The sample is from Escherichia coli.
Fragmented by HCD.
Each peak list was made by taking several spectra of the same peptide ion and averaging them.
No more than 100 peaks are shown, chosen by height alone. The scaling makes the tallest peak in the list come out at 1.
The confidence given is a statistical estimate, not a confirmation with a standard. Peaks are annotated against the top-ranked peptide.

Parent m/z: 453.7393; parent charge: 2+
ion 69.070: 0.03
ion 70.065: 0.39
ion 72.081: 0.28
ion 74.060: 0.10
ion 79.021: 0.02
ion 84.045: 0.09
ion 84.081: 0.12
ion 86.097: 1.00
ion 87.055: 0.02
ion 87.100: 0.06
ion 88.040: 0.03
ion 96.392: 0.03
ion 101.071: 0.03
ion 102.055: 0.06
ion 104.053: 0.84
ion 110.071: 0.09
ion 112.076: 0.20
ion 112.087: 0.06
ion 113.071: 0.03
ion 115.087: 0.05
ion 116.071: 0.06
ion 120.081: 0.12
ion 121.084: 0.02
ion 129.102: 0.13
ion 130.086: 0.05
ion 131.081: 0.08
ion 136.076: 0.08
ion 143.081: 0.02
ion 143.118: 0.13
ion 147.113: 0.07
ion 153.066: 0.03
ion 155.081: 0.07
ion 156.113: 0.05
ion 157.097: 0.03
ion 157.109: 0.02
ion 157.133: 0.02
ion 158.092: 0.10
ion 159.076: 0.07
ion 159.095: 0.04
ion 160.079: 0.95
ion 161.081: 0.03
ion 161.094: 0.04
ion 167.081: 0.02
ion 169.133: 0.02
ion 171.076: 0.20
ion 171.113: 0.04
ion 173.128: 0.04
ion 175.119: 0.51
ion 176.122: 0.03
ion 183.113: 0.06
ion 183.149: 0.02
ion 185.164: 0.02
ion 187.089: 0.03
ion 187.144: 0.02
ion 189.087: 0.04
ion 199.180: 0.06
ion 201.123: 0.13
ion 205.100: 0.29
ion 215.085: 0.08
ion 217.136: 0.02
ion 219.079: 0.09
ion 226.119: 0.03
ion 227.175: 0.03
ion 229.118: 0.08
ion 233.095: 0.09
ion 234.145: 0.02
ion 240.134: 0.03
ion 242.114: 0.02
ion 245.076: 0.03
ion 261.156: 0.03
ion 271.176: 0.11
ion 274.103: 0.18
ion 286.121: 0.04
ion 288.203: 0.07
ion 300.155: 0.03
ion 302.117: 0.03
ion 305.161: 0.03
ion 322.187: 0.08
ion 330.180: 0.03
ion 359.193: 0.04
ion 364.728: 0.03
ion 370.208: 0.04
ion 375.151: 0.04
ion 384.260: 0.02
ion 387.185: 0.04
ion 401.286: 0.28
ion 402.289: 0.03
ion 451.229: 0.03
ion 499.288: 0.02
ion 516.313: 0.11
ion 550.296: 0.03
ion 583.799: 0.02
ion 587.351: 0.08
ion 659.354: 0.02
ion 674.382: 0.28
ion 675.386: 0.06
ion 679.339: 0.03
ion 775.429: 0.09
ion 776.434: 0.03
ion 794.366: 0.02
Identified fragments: 74.060 -> immonium T, 86.097 -> immonium L/I, 87.100 -> immonium L/I M+1, 88.040 -> immonium D, 104.053 -> immonium M, 112.087 -> immonium R-NH3, 131.081 -> internal-SA-CO, 157.109 -> y1-H2O, 158.092 -> y1-NH3, 159.076 -> internal-SA, 161.094 -> internal-TS-CO, 171.076 -> internal-TS-H2O, 175.119 -> y1, 176.122 -> y1 M+1, 189.087 -> internal-TS, 199.180 -> internal-IL-CO, 201.123 -> internal-DI-CO, 205.100 -> a2, 215.085 -> b2-H2O, 227.175 -> internal-IL, 229.118 -> internal-DI, 233.095 -> b2, 271.176 -> y2-NH3, 274.103 -> internal-SAD, 288.203 -> y2, 300.155 -> internal-ADI, 302.117 -> b3-H2O, 375.151 -> internal-TSAD, 384.260 -> y3-NH3, 387.185 -> internal-SADI, 401.286 -> y3, 402.289 -> y3 M+1, 499.288 -> y4-NH3, 516.313 -> y4, 587.351 -> y5, 674.382 -> y6, 675.386 -> y6 M+1, 775.429 -> y7, 776.434 -> y7 M+1
Top candidate: MTSADILR
Confidence in the match: confident, 99%
Other contenders: none close
Modified residues: none; Monoisotopic mass: 905.4641 Da; Intensity explained: 56%